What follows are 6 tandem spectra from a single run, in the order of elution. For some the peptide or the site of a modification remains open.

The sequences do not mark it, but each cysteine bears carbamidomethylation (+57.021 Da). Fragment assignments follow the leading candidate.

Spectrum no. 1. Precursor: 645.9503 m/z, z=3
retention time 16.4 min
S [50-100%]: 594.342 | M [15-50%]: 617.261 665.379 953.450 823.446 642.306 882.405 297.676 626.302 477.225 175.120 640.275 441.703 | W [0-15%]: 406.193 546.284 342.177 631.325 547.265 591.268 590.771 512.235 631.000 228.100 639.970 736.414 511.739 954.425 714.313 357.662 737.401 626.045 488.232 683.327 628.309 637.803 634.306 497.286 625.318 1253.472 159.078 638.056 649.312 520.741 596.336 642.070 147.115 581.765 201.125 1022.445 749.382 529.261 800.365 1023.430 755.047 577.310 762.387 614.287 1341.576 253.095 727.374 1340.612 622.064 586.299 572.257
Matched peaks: 175.12 (y1) | 546.28 (y4) | 683.33 (y5) | 342.18 (y5++) | 1253.47 (b10) | 529.26 (y4-NH3) | 640.28 (precursor-NH3+++)
Candidate: ECDFREDDSVHAYHR
Confidence: 0.60
Probably co-isolated: RSEDEPPAASASAAPPPQR (3+), giving 497.29 (y4) | 594.34 (y5) | 617.26 (b5) | 665.38 (y6) | 714.31 (b6) | 736.41 (y7) | 823.45 (y8) | 882.41 (b8) | 1340.61 (b14)

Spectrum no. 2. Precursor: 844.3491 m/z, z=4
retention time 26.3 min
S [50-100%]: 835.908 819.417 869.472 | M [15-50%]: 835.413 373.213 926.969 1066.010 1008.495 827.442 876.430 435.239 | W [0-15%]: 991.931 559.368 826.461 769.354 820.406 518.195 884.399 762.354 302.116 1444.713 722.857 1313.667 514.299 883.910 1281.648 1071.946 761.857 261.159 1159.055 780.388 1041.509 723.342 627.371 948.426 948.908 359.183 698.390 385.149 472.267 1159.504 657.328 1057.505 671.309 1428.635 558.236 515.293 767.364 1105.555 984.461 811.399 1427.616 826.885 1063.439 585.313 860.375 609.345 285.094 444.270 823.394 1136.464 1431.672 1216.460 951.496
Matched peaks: 761.86 (y12++) | 991.93 (y16++) | 1071.95 (y17++) | 1136.46 (y18++) | 671.31 (b6) | 1063.44 (y17-NH3++) | 762.35 (y12++ M+1)
Candidate: CGPGWLGSQCECSEEDYRPSQQDECSPR
Confidence: 0.60

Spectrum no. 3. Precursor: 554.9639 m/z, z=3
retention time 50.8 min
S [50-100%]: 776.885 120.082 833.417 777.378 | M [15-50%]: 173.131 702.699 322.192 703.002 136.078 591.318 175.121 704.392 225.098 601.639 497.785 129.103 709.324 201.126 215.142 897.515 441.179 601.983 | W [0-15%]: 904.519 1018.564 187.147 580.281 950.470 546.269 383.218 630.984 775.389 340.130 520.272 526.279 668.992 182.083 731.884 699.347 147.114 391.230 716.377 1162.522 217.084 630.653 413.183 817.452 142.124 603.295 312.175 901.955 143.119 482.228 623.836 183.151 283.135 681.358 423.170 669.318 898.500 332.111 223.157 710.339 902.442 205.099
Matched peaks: 175.12 (y1) | 312.18 (y2) | 383.22 (y3) | 520.27 (y4) | 591.32 (y5) | 704.39 (y6) | 904.52 (y8) | 1018.56 (y9) | 623.84 (y11++) | 681.36 (y12++) | 731.88 (y13++) | 775.39 (y14++) | 201.13 (b2) | 173.13 (a2)
Candidate: LSTDDLNSLIAHAHR
Confidence: 0.99
Explained intensity: 20%; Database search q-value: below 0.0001; Order not shown by the fragments: D5-L6, S8-L9

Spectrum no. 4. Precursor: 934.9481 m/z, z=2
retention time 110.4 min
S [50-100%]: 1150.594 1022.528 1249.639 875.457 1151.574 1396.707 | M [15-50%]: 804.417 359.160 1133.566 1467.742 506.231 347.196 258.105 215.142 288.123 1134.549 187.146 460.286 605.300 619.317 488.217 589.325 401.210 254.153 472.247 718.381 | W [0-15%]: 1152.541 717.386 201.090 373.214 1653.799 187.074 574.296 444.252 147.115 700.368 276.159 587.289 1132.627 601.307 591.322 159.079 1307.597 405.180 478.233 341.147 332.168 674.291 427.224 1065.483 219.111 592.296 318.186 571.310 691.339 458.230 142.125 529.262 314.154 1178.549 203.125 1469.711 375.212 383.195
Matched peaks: 147.12 (y1) | 691.34 (y6) | 1065.48 (y9) | 1307.60 (y11) | 332.17 (b3) | 804.42 (b7) | 1178.55 (b10) | 314.15 (b3-H2O) | 203.13 (a2)
Candidate: MVTMVEIDQMVIDGCK
Confidence: 0.90
Explained intensity: 9%; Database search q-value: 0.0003; Order not shown by the fragments: M1-T3, M4-V5, E6-I7, D8-M10, V11-C15
Probably co-isolated: ITGEAFVQFASQELAEK (2+), giving 215.14 (b2) | 276.16 (y2) | 347.20 (y3) | 401.21 (b4) | 472.25 (b5) | 589.33 (y5) | 619.32 (b6) | 717.39 (y6) | 718.38 (b7) | 875.46 (y8) | 1022.53 (y9) | 1150.59 (y10)

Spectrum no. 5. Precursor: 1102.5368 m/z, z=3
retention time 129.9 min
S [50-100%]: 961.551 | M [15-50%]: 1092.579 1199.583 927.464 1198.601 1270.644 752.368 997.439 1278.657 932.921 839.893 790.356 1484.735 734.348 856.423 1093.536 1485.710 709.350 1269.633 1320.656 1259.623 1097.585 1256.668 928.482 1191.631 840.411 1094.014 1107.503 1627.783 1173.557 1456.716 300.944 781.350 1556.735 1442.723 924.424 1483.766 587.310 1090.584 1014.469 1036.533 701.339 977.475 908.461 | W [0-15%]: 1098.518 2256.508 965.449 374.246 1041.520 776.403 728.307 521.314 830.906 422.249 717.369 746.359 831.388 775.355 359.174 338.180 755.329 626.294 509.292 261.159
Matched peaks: 261.16 (y3) | 374.25 (y4) | 961.55 (y9) | 1092.58 (y10) | 1278.66 (y11) | 1556.74 (y13) | 1627.78 (y14) | 728.31 (b6) | 790.36 (b14++) | 839.89 (b15++) | 932.92 (b17++) | 1014.47 (b18++) | 1107.50 (b19++) | 781.35 (b14-H2O++) | 831.39 (b15-NH3++) | 924.42 (b17-NH3++) | 359.17 (internal PFN)
Candidate: YTDPHNPHSPFNTAVADYWMPVDLYIGGK
Confidence: 0.90
Explained intensity: 32%; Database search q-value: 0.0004; Order not shown by the fragments: Y1-N6, P7-A14, P21-Y25, G27-K29

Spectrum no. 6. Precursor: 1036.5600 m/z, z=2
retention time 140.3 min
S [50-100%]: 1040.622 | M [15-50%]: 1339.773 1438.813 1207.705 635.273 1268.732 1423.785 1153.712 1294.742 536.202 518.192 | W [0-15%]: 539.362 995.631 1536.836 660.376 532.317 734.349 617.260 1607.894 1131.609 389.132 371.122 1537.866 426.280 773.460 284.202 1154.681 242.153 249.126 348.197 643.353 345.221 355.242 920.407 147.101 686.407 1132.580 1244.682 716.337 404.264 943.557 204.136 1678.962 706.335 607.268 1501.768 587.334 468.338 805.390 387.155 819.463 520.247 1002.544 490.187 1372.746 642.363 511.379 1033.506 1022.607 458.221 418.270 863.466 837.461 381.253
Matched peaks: 418.27 (y4) | 1002.54 (y9) | 1131.61 (y10) | 1244.68 (y11) | 1372.75 (y12) | 1501.77 (y13) | 242.15 (b2) | 458.22 (b4)
Candidate: LQDTLEQIEEQLDVALSK
Confidence: 0.90
Explained intensity: 7%; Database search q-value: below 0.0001; Order not shown by the fragments: L1-Q2, D3-T4, E10-V14, A15-K18

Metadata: In terms of species, the sample is from Homo sapiens. The sample: strain: HK-2; material: cells; treatment: sodium oxalate. Protease: trypsin. The spectra come from Q Exactive, and fragmentation was by HCD.